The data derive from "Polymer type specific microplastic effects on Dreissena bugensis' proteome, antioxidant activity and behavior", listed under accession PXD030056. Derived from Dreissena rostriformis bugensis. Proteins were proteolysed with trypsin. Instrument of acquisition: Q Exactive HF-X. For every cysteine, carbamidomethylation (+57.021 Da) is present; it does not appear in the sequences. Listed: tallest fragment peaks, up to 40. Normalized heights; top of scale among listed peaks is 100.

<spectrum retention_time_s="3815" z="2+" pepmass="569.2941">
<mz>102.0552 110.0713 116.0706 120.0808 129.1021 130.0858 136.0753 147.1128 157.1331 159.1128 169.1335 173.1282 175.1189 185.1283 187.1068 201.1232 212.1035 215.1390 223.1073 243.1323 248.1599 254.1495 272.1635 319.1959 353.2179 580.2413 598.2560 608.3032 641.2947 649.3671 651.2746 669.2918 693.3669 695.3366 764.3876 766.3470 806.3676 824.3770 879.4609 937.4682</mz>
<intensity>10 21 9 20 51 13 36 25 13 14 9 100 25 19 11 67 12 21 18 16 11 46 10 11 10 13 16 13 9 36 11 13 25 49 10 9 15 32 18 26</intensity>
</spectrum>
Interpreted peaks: y1 +K 147.11, y2 +T 248.16, y3 +A 319.20, y6 +GTM 608.30, y7 +S 695.34, y8 +E 824.38, y9 +L 937.47, b2 +SL 201.12, y1-H2O 129.10, y1-NH3 130.09, y8-H2O 806.37, a2 173.13, int LE-CO 215.14, int LE 243.13, immonium E 102.06
Best match: SLLESGTMATK
How sure: 99%
Competing matches: -
Chemical formula: C47H84N12O18S
Monoisotopic mass: 1136.5747 Da
Cleavages seen: 7 of 10
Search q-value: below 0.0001